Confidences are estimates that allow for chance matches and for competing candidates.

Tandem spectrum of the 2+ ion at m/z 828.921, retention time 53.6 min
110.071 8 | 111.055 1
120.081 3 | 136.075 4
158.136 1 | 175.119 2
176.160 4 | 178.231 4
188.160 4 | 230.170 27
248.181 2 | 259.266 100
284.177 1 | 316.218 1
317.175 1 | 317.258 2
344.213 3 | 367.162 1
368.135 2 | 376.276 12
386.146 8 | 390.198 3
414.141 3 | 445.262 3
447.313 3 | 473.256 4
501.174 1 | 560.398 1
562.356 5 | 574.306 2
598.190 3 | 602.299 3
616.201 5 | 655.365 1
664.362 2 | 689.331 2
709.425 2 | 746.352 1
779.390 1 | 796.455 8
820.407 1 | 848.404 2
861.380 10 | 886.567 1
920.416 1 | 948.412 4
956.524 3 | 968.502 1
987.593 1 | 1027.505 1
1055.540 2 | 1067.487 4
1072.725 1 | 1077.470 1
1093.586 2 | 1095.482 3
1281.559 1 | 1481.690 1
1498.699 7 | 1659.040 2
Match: (tmt)-NEESGDSFWK(tmt) (prob. 99%)
Modified residues: a TMT 6/10/11-plex tag on the N-terminus and a TMT 6/10/11-plex tag on K10
Calculated mass: 1655.8197 Da
Matched intensity: 35%
Backbone bonds with an ion: 9 of 9
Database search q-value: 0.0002
Protein match: Uncharacterized transporter YwkB (ywkB, P45869)
Position in protein: 159-168
Protein's organism: Bacillus subtilis
Measured neutral mass: 1655.827 Da
Residues whose order the peaks leave open: none
Fragment annotation:
* 376.276 = y1
* 562.356 = y2
* 709.425 = y3
* 796.455 = y4
* 968.502 = y6
* 1055.540 = y7
* 344.213 = b1
* 473.256 = b2
* 602.299 = b3
* 689.331 = b4
* 746.352 = b5
* 861.380 = b6
* 948.412 = b7
* 1095.482 = b8
* 1281.559 = b9
* 1077.470 = b8-H2O
* 316.218 = a1
* 445.262 = a2
* 574.306 = a3
* 920.416 = a7
* 1067.487 = a8
* 820.407 = precursor-NH3++
* 120.081 = F immonium
* 230.170 = whole tag

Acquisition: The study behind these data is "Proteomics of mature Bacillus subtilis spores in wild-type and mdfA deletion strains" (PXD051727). The sample was obtained from Bacillus subtilis PY79. Sample conditions: strain: PY79; material: mature spores; extract: high pH reversed-phase peptide fraction; fraction: 2. Proteins were cut into peptides with trypsin. Spectrometer: Orbitrap Fusion.